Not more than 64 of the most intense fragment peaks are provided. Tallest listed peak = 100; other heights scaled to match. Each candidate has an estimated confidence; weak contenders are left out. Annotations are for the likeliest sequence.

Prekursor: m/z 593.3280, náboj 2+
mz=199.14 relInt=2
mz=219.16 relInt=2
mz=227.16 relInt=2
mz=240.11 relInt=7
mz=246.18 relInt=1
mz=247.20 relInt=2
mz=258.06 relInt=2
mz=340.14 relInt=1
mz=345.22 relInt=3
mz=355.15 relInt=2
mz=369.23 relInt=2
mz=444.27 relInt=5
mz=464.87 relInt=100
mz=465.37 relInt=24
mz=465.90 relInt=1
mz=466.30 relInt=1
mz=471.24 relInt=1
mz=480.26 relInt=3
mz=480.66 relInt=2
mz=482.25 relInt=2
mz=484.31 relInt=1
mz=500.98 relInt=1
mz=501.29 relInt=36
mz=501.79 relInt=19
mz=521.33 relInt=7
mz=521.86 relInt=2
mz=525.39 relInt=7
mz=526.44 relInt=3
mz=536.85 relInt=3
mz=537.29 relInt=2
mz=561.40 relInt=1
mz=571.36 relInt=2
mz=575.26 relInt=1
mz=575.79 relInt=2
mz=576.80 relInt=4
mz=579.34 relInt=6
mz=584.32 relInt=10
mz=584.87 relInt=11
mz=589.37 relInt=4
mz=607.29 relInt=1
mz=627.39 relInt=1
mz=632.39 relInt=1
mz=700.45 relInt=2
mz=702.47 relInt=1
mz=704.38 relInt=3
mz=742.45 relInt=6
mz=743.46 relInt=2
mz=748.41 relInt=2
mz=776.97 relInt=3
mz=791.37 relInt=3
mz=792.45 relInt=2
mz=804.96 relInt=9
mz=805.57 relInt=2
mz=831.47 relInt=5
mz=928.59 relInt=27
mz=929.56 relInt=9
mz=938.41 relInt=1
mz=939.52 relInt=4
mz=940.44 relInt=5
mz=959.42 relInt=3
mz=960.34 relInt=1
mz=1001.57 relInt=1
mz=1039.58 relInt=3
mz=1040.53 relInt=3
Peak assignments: {"240.11": "b3-H2O", "345.22": "y3", "464.87": "y8^2", "521.33": "y9^2", "579.34": "b6-H2O", "584.32": "parent-H2O^2", "589.37": "y5", "831.47": "y7", "928.59": "y8", "929.56": "y8 iso1", "940.44": "b9", "1039.58": "b10", "1040.53": "b10 iso1"}
Shortlist: {"GSLPEIPM(+15.99)VVK": 0.99}
Calculated mass: 1184.6475 Da
Precursor mass error: -5.1 ppm
Matched intensity: 48%
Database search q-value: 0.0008
Observed mass: 1184.641 Da
Residues whose order the peaks leave open: G1-S2, E5-I6, P7-M8

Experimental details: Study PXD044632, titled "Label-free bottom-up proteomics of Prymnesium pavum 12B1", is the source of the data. Source species: Prymnesium parvum. Experimental condition: strain: 12B1; material: lyophilized cell pellet; extract: tryptic peptides (urea/SDS lysate). The sample was digested using trypsin. The measurements used Orbitrap Fusion as the mass spectrometer and CID for fragmentation. MS2 resolution: low (0.5 m/z tolerance).